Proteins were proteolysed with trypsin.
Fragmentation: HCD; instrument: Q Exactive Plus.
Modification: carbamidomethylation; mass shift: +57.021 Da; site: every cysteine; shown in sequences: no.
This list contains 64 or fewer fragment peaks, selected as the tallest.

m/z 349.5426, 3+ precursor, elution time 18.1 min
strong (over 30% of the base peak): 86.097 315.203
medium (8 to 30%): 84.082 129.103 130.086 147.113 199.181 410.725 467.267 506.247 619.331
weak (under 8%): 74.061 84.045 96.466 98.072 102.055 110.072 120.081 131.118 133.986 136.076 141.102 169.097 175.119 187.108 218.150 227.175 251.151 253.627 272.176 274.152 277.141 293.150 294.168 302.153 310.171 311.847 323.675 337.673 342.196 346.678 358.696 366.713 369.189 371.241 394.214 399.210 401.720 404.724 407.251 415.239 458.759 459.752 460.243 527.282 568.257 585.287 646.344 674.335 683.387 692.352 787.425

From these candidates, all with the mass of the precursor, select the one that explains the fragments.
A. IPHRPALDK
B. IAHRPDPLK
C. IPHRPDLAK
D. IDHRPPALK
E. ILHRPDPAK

E, that is, ILHRPDPAK.

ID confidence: confident, 99%
Fragment annotation: [(147.113, "y1"), (74.061, "y1(2+)"), (218.150, "y2"), (315.203, "y3"), (527.282, "y5"), (683.387, "y6"), (342.196, "y6(2+)"), (410.725, "y7(2+)"), (274.152, "y7(3+)"), (467.267, "y8(2+)"), (311.847, "y8(3+)"), (227.175, "b2"), (366.713, "b6(2+)"), (415.239, "b7(2+)"), (129.103, "y1-18"), (130.086, "y1-17"), (401.720, "y7-18(2+)"), (458.759, "y8-17(2+)"), (199.181, "a2"), (141.102, "internal PA-28"), (169.097, "internal PA"), (251.151, "internal LH"), (294.168, "internal HR"), (369.189, "internal RPD"), (407.251, "internal LHR"), (506.247, "internal HRPD"), (84.082, "immonium K-17"), (86.097, "immonium L/I"), (110.072, "immonium H")]